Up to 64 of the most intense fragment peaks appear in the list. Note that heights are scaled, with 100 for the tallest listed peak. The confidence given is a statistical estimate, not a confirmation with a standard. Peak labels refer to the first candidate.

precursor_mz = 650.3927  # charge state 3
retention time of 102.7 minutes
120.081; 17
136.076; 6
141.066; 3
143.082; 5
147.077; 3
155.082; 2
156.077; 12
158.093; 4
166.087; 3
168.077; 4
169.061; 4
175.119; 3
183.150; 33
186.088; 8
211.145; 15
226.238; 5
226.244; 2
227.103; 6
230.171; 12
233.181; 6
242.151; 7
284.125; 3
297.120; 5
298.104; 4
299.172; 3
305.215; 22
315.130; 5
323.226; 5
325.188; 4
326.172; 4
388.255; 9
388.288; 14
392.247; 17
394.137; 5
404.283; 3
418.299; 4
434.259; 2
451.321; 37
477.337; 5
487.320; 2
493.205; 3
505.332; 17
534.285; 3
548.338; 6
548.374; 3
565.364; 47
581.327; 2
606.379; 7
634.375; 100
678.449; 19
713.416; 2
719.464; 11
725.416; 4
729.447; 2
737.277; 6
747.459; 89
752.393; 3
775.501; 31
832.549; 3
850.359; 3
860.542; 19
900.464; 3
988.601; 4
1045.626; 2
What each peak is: y1 +K(tmtpro) (451.321) | y2 +N (565.364) | y3 +L (678.449) | y4 +P (775.501) | y4++ (388.255) | b1 +(tmtpro)-S (392.247) | b2 +L (505.332) | b3 +E (634.375) | b4 +L (747.459) | b5 +I (860.542) | b6 +Q (988.601) | b7 +G (1045.626) | y2-NH3 (548.338) | b2-H2O (487.320) | b4-H2O (729.447) | a2 (477.337) | a3 (606.379) | a4 (719.464) | a5 (832.549) | int QG-CO (158.093) | int PL-CO (183.150) | int QG (186.088) | int PL (211.145) | int EP (227.103) | int IQ (242.151) | int GEP (284.125) | int QGE-H2O (297.120) | int IQG (299.172) | int QGE (315.130) | int PLN (325.188) | intact tag (305.215)
Proposed peptides: {"(tmtpro)-SLELIQGEPLNK(tmtpro)": 0.99}
Modifications: a TMTpro tag on the N-terminus and a TMTpro tag on K12
Formula: C75[13C]14H151N17[15N]4O26
Theoretical neutral mass: 1948.1490 Da
Precursor mass error: +3.7 ppm
Matched intensity: 77%
Bonds covered: 11 of 11
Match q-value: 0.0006
Neutral mass: 1948.156 Da
Residues the ladder does not order: none

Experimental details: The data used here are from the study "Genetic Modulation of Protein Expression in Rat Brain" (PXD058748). Sample species: Rattus norvegicus. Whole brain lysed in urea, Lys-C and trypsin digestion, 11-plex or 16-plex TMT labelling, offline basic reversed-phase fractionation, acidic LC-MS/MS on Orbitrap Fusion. Conditions of this sample: material: whole brain. Digestion: trypsin. The mass spectrometer used was Orbitrap Fusion, with HCD as the fragmentation method.